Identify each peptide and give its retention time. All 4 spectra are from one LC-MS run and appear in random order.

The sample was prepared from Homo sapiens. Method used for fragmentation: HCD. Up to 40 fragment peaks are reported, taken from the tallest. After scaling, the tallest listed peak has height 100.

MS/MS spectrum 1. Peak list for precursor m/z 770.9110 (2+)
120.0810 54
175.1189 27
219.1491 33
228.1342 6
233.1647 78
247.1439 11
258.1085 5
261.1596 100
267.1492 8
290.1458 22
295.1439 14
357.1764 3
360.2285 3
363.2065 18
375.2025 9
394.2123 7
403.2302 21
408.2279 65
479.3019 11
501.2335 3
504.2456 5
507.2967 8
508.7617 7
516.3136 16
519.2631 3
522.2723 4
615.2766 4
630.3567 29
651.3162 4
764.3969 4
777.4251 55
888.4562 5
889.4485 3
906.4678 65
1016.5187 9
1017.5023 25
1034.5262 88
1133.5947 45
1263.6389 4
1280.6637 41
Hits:
1. IFFVQEFNLIDR	99%
Interpreted peaks:
175.12 y1
290.15 y2
403.23 y3
516.31 y4
630.36 y5
777.43 y6
906.47 y7
1034.53 y8
1133.59 y9
1280.66 y10
261.16 b2
408.23 b3
507.30 b4
764.40 b6
888.46 y7-H2O
889.45 y7-NH3
1016.52 y8-H2O
1017.50 y8-NH3
508.76 y8-H2O 2+
1263.64 y10-NH3
233.16 a2
479.30 a4
219.15 internal FV-CO
228.13 internal VQ
247.14 internal FV
258.11 internal QE
267.15 internal FF-CO
295.14 internal FF
357.18 internal VQE
375.20 internal FVQ
394.21 internal FFV
504.25 internal FVQE
522.27 internal FFVQ
120.08 immonium F
Recorded at 59.8 min

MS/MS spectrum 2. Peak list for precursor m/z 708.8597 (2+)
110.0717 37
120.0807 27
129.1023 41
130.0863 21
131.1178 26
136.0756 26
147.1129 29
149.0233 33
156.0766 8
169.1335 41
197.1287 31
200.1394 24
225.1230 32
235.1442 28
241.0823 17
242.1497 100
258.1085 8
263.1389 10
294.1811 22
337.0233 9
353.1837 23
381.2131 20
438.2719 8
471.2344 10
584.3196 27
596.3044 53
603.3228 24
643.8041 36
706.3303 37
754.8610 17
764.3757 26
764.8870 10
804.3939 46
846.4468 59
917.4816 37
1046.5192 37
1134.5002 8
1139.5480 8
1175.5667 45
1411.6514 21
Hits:
1. LQEEAHLNTSFK	99%
Interpreted peaks:
147.11 y1
294.18 y2
381.21 y3
596.30 y5
846.45 y7
917.48 y8
1046.52 y9
1175.57 y10
242.15 b2
129.10 y1-H2O
130.09 y1-NH3
643.80 y11-NH3 2+
225.12 b2-NH3
353.18 b3-H2O
804.39 b7-NH3
258.11 internal QE
110.07 immonium H
120.08 immonium F
Recorded at 48.7 min

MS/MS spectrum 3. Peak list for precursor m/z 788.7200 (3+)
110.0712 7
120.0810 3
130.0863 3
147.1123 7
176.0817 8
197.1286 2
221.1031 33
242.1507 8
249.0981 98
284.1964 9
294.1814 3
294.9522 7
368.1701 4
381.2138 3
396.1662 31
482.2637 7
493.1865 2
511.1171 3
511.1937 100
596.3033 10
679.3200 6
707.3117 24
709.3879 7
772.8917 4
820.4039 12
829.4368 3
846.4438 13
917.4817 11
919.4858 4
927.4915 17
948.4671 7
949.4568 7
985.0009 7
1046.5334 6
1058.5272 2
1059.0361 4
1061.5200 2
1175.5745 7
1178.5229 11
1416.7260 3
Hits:
1. (pyro)-QHFDPVIQLQEEAHLNTSFK	90%
Interpreted peaks:
147.11 y1
294.18 y2
381.21 y3
482.26 y4
596.30 y5
709.39 y6
846.44 y7
917.48 y8
1046.53 y9
1175.57 y10
1416.73 y12
772.89 y13 2+
829.44 y14 2+
927.49 y16 2+
985.00 y17 2+
1058.53 y18 2+
249.10 b2
396.17 b3
511.19 b4
707.31 b6
820.40 b7
948.47 b8
130.09 y1-NH3
493.19 b4-H2O
221.10 a2
368.17 a3
679.32 a6
197.13 internal PV
242.15 internal IQ
110.07 immonium H
120.08 immonium F
1059.04 y18 2+ isotope
Recorded at 55.1 min

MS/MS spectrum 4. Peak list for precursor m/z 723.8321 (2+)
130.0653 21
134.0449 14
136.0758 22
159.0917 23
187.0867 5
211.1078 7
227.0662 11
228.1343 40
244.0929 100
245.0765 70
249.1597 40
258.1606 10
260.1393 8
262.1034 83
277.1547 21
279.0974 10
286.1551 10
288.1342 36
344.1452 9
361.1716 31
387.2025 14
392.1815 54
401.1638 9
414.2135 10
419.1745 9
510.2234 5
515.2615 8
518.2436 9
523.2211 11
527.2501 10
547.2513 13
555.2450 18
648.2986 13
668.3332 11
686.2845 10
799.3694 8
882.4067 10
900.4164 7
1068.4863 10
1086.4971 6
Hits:
1. YIDYLMTWVQD	99%
Interpreted peaks:
134.04 y1
262.10 y2
361.17 y3
547.25 y4
648.30 y5
277.15 b2
392.18 b3
555.25 b4
668.33 b5
799.37 b6
900.42 b7
1086.50 b8
244.09 y2-H2O
245.08 y2-NH3
344.15 y3-NH3
882.41 b7-H2O
1068.49 b8-H2O
249.16 a2
527.25 a4
228.13 internal VQ
258.16 internal WV-CO
260.14 internal TW-CO
279.10 internal DY
286.16 internal WV
288.13 internal TW
387.20 internal TWV
401.16 internal MTW-H2O
414.21 internal WVQ
419.17 internal MTW
515.26 internal TWVQ
518.24 internal MTWV
523.22 internal DYLM
136.08 immonium Y
159.09 immonium W
Recorded at 60.0 min